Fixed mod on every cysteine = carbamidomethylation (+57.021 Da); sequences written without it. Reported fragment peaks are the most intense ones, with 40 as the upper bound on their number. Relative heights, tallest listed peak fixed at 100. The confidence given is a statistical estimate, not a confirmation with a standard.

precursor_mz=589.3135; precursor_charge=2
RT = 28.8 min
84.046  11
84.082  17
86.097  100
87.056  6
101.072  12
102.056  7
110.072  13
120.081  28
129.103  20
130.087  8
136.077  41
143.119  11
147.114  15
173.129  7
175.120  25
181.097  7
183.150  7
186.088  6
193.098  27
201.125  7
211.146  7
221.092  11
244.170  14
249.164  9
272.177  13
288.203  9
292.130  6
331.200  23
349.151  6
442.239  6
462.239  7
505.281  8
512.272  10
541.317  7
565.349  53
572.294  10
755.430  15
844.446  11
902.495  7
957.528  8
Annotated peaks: 147.114 y1 | 331.200 y3 | 844.446 y7 | 957.528 y8 | 221.092 b2 | 129.103 y1-H2O | 130.087 y1-NH3 | 442.239 y4-H2O | 193.098 a2 | 84.046 imm. E-H2O | 84.082 imm. K-NH3 | 86.097 imm. L/I | 102.056 imm. E | 136.077 imm. Y
Peptide call: GYLDK[Formyl]LEPSK
Chance of being right: 0.40
Alternative assignments: none
Observed mass: 1176.612 Da

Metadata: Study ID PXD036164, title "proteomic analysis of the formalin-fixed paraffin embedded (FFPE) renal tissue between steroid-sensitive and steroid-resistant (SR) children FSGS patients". Sample organism: Homo sapiens. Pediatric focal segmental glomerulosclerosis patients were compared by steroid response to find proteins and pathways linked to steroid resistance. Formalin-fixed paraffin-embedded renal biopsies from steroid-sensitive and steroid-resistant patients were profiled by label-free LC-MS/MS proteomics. The enzyme used for digestion was trypsin. Spectra were recorded on Q Exactive HF using HCD fragmentation.